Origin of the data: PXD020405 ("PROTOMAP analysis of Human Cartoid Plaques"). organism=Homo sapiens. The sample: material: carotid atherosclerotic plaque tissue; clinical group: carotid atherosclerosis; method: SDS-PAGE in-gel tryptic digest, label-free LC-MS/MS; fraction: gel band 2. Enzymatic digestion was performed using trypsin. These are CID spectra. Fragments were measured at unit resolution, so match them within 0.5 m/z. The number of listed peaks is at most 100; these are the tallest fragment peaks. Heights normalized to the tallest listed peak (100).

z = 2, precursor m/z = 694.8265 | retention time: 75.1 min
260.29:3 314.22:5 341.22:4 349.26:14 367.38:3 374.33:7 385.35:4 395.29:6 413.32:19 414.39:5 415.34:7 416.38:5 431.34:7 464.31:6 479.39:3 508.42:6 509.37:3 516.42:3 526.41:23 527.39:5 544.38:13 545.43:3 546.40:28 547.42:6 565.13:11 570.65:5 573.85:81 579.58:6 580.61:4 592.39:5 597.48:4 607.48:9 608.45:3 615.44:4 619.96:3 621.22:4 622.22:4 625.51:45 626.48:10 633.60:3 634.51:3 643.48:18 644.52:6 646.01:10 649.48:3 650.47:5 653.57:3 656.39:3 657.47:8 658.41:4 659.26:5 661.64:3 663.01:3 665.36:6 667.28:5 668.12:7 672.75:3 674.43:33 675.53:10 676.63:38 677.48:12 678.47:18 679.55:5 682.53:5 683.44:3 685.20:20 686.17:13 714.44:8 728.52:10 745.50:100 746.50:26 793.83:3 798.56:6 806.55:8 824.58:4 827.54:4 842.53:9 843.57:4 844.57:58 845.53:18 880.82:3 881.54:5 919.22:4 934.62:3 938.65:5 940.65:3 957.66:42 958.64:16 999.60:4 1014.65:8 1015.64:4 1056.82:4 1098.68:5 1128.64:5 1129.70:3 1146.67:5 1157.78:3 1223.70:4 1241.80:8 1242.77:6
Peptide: ELPDQITQDC(pam)R
Conf.: very low, 25%
Alternatives: other (moderate, 75%)
Peak assignments: {"349.26": "y2", "464.31": "y3", "565.13": "b5-H2O or y9-H2O^2+", "573.85": "y9^2+", "592.39": "y4", "678.47": "b6-H2O", "679.55": "b6-H2O M+1", "806.55": "y6"}